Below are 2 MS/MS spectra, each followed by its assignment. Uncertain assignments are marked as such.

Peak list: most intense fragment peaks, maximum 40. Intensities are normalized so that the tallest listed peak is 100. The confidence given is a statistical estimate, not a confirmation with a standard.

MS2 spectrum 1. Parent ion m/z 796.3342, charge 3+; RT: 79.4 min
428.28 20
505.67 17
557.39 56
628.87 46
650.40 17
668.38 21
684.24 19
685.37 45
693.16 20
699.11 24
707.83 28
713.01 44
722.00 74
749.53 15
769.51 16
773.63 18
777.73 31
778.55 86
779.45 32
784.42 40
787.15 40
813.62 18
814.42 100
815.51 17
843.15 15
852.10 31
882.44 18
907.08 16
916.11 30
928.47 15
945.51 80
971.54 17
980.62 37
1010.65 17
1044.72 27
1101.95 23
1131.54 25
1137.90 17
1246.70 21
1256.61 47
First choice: IGETHEGASQMDWMEQEQDR(+10.01) (firm)
Modified residues: a heavy SILAC label on R20; Bond coverage: 11 of 19
Peaks accounted for: {"y3": 428.28, "b10++": 505.67, "y4": 557.39, "b12++": 628.87, "y5-NH3": 668.38, "y5": 685.37, "b13-H2O++": 713.01, "b13++": 722.00, "b14-H2O++": 778.55, "b14++": 787.15, "y6": 814.42, "y6 iso1": 815.51, "b15-H2O++": 843.15, "b15++": 852.10, "b9": 882.44, "b16-H2O++": 907.08, "b16++": 916.11, "y7-NH3": 928.47, "y7": 945.51, "b17-H2O++": 971.54, "b17++": 980.62, "b10": 1010.65, "y17++ or b18++": 1044.72, "b19++": 1101.95, "y8": 1131.54, "y19++": 1137.90, "y9": 1246.70, "b12": 1256.61}

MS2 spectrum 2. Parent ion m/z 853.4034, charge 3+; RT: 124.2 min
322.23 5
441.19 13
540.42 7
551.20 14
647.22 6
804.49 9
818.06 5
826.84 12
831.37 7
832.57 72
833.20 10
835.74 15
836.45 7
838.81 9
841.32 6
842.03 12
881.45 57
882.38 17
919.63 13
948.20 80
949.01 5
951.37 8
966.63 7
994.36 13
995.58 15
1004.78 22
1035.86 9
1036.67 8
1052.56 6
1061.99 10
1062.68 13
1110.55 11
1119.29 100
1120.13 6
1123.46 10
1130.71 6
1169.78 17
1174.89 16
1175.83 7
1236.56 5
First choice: (+57.02)-YTNDLGTEIEEIEIPEDHLDR (fair)
Peaks accounted for: {"b2": 322.23, "y7++": 441.19, "y4": 540.42, "b4": 551.20, "b5-NH3": 647.22, "y13++": 804.49, "y7": 881.45, "y7 iso1": 882.38, "y15++": 919.63, "y16++": 948.20, "b8": 951.37, "y8": 994.36, "y17-H2O++": 995.58, "y17++": 1004.78, "y18++": 1061.99, "y19++": 1119.29, "y9": 1123.46, "y20++": 1169.78, "y10": 1236.56}

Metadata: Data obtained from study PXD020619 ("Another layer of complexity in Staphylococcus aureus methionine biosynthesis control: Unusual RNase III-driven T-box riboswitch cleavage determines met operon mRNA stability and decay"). organism=Staphylococcus aureus subsp. aureus str. Newman. Glass-bead lysis, TCEP reduction, iodoacetamide alkylation, tryptic in-solution digest, C18 ZipTip desalting; nanoLC (20 cm C18, 180 min acetonitrile gradient) on Orbitrap Elite/Velos Pro, full scan at 60,000 resolution, top-20 CID MS/MS in ion trap. Protease: trypsin. MS/MS fragmentation: CID. MS2 resolution: low (0.5 m/z tolerance).